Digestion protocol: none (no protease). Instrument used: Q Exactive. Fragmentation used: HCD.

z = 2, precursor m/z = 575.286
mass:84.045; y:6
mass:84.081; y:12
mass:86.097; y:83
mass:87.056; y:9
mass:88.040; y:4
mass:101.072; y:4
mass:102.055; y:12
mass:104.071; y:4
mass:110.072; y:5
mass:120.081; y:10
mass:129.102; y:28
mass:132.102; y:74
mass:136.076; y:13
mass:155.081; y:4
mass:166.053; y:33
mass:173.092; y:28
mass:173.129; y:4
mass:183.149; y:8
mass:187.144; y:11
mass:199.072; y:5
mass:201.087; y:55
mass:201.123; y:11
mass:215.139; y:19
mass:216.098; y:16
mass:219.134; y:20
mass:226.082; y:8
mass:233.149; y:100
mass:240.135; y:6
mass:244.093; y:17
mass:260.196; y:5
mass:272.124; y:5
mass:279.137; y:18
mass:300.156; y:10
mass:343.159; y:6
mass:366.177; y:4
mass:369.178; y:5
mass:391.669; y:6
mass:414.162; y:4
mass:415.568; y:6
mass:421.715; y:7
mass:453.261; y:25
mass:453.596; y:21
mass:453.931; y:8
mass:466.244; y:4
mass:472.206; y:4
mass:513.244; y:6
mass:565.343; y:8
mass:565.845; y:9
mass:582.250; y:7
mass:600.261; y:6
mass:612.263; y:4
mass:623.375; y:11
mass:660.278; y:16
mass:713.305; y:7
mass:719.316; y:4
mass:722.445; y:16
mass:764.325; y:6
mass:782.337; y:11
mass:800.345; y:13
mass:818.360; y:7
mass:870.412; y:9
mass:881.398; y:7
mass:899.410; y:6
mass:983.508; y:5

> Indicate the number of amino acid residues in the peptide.
Length: 12 residues.

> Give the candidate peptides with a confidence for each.
1) AEVGDGTTSVTL - 99%

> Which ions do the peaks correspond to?
E-H2O immonium (84.045); L/I immonium (86.097); D immonium (88.040); E immonium (102.055); y1 (132.102); a2 (173.092); internal-VT-CO (173.129); b2 (201.087); internal-VT (201.123); y2-H2O (215.139); y2 (233.149); internal-VGD (272.124); b3 (300.156); b5 (472.206); b7-H2O (612.263); b8-H2O (713.305); b9-H2O (800.345); b9 (818.360); b10-H2O (899.410)

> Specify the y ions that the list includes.
y1 and y2.

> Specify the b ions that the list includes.
b2, b3, b5 and b9.

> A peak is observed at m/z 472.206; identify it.
Ion b5 is the peak at m/z 472.206: the first 5 residues (AEVGD), charge 1+.